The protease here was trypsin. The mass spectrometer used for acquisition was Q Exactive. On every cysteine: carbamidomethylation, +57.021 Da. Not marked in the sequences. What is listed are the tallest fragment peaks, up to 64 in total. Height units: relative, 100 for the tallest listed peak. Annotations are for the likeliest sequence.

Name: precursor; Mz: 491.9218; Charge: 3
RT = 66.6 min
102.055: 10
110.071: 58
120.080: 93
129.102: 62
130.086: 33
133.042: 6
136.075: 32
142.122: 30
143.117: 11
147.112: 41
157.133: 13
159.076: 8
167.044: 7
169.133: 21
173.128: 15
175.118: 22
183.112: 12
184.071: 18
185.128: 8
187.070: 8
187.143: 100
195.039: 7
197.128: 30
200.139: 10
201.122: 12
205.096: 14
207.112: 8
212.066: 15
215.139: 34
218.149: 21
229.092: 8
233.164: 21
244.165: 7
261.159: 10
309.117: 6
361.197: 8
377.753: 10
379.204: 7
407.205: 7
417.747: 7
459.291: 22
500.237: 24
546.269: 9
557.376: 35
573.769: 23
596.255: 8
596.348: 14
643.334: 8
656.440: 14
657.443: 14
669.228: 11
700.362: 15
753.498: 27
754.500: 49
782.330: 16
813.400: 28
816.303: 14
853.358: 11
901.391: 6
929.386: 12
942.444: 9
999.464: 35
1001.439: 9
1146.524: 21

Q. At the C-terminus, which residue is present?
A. That is lysine (K).

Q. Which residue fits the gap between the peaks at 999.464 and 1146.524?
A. The gap equals 147.060 and corresponds to phenylalanine (F), which has a residue mass of 147.068.

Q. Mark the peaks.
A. y1 147.112 | y2 218.149 | y5 459.291 | y6 596.348 | y8 813.400 | y8++ 407.205 | y9 942.444 | y10 999.464 | y10++ 500.237 | y11 1146.524 | y11++ 573.769 | b2 215.139 | y1-H2O 129.102 | y1-NH3 130.086 | y2-H2O 200.139 | y2-NH3 201.122 | b2-H2O 197.128 | b7-H2O 700.362 | a2 187.143 | internal-AL-CO 157.133 | internal-GE-CO 159.076 | internal-AL 185.128 | internal-GE 187.070 | internal-FG 205.096 | internal-IF-CO 233.164 | internal-IF 261.159 | E immonium 102.055 | H immonium 110.071 | F immonium 120.080 | C(cam) immonium 133.042

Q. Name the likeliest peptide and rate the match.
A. ITIFGEGCHGALAK, probability 0.99

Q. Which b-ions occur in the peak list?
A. b2.